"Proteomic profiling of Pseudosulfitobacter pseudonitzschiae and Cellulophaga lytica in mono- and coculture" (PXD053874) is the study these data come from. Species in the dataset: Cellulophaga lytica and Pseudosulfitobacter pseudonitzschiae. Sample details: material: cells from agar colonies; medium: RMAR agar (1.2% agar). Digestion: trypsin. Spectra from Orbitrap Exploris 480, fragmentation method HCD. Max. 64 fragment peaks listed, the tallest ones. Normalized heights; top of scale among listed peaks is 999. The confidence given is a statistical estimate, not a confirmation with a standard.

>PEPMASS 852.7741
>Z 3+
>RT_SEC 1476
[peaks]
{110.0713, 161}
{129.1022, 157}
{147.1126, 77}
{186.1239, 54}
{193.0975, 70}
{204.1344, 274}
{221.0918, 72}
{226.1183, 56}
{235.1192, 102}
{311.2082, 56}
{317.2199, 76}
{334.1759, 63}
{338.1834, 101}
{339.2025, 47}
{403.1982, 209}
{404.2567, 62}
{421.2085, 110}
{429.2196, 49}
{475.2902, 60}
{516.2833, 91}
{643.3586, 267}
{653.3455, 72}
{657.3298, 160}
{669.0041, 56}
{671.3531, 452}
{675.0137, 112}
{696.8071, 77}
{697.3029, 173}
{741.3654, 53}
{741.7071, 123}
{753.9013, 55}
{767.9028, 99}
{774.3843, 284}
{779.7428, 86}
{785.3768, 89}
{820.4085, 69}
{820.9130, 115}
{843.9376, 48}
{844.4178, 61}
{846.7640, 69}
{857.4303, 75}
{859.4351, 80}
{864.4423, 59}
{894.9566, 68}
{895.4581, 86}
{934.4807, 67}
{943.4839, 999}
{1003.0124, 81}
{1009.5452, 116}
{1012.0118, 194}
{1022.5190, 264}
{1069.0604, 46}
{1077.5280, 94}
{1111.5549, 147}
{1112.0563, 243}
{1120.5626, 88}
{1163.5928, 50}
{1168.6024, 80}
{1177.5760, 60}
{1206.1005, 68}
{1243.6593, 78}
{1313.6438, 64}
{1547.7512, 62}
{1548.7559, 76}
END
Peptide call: GYISLHPAGIPHGPHPGTYEASIGK - 99%
PTMs: none
Formula: C117H174N32O33
Monoisotopic mass: 2555.2921 Da
Precursor mass error: +3.3 ppm
Matched intensity: 78%
Bond coverage: 16 of 24
Species: Cellulophaga lytica
Measured neutral mass: 2555.300 Da
Residues whose order the peaks leave open: G1-Y2, G9-I10, P11-H12, G13-H15, P16-T18, Y19-E20
Peak annotations: 943.4839: y19^2 | 671.3531: b6 | 774.3843: y15^2 | 204.1344: y2 | 643.3586: a6 | 1022.5190: y10 | 1112.0563: y22^2 | 403.1982: b4-H2O | 1012.0118: y20^2 | 110.0713: immonium H | 657.3298: y13^2 | 129.1022: y1-H2O | 1111.5549: b22-H2O^2 | 1009.5452: b10 | 421.2085: b4 | 235.1192: internal HP | 338.1834: internal SLH | 767.9028: b15^2 | 516.2833: b5-H2O | 1120.5626: b22^2 | 895.4581: b18^2 | 1003.0124: y20-H2O^2 | 859.4351: y17^2 | 1168.6024: y23^2 | 1243.6593: b12 | 147.1126: y1 | 317.2199: y3 | 1548.7559: y15 M+1 | 221.0918: b2 | 653.3455: b6-H2O | 193.0975: a2 | 846.7640: p-H2O^3 | 894.9566: y18^2 | 934.4807: y19-H2O^2 | 1313.6438: y13 | 334.1759: b3 | 404.2567: y4 | 1547.7512: y15 | 475.2902: y5 | 226.1183: internal PAG | 186.1239: y2-H2O | 339.2025: internal PAGI